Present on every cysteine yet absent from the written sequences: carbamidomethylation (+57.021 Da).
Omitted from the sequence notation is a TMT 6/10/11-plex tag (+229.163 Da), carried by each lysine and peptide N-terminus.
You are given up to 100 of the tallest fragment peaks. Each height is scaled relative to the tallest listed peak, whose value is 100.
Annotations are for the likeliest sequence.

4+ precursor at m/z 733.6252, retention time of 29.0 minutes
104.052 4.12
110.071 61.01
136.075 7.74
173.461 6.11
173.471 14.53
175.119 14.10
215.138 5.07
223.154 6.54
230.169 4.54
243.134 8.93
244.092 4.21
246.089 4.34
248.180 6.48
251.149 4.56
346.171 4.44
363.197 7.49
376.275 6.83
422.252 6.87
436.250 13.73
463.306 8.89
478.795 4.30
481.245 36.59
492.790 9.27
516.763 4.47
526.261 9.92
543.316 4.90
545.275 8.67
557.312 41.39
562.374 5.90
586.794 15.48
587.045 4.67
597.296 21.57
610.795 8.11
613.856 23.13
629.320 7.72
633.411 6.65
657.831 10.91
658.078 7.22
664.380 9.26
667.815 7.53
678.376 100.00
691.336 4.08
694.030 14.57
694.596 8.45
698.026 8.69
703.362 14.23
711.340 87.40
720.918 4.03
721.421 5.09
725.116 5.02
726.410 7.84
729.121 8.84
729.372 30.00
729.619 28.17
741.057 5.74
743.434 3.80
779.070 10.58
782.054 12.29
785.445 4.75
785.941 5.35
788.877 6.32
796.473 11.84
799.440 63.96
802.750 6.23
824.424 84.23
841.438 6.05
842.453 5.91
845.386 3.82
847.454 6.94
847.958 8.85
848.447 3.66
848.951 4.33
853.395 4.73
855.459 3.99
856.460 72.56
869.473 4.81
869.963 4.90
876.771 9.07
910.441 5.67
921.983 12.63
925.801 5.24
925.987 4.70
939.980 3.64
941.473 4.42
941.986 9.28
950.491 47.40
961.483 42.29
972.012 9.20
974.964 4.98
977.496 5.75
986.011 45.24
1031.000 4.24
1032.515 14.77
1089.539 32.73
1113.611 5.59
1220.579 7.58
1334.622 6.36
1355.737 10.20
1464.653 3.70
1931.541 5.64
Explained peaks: 175.119 [y1]; 363.197 [y3]; 526.261 [y4]; 597.296 [y5]; 711.340 [y6]; 824.424 [y7]; 961.483 [y8]; 481.245 [y8²⁺]; 1032.515 [y9]; 516.763 [y9²⁺]; 1089.539 [y10]; 545.275 [y10²⁺]; 1220.579 [y11]; 610.795 [y11²⁺]; 1334.622 [y12]; 667.815 [y12²⁺]; 788.877 [y14²⁺]; 853.395 [y15²⁺]; 1031.000 [y18²⁺]; 743.434 [b4]; 436.250 [b5²⁺]; 492.790 [b6²⁺]; 1113.611 [b7]; 557.312 [b7²⁺]; 613.856 [b8²⁺]; 1355.737 [b9]; 678.376 [b9²⁺]; 799.440 [b11²⁺]; 856.460 [b12²⁺]; 921.983 [b13²⁺]; 950.491 [b14²⁺]; 986.011 [b15²⁺]; 703.362 [b16³⁺]; 741.057 [b17³⁺]; 779.070 [b18³⁺]; 802.750 [b19³⁺]; 346.171 [y3-NH3]; 726.410 [b4-NH3]; 847.454 [b12-H2O²⁺]; 941.986 [b14-NH3²⁺]; 977.496 [b15-NH3²⁺]; 729.121 [p-H2O⁴⁺]; 729.372 [p-NH3⁴⁺]; 215.138 [internal LE-CO]; 223.154 [internal HL-CO]; 243.134 [internal LE]; 244.092 [internal EN]; 246.089 [internal NM]; 251.149 [internal HL]; 104.052 [imm. M]; 110.071 [imm. H]; 136.075 [imm. Y]; 230.169 [intact tag]; 729.619 [p-NH3⁴⁺ 13C]; 847.958 [b12-H2O²⁺ 13C]
Best candidate: RTQQQLELEIENMGAHLNAYTSR
Probability correct: 0.99
Theoretical neutral mass: 2930.4871 Da | Precursor error: -5.3 ppm | Matched intensity: 79% | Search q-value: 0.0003 | Stretches of unproven order: R1-Q4, I10-E11, T21-S22

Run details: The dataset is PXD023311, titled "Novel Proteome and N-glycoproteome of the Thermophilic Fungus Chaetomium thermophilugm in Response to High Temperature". The material is from Thermochaetoides thermophila. Sample details: strain: CGMCC 3.17990; material: mycelium; medium: CCM medium; time: 3 days growth; temperature: 30, 50 and 55 °C mixed in one TMT set; fraction: 8. The protease here was trypsin. Acquired on Q Exactive Plus with HCD.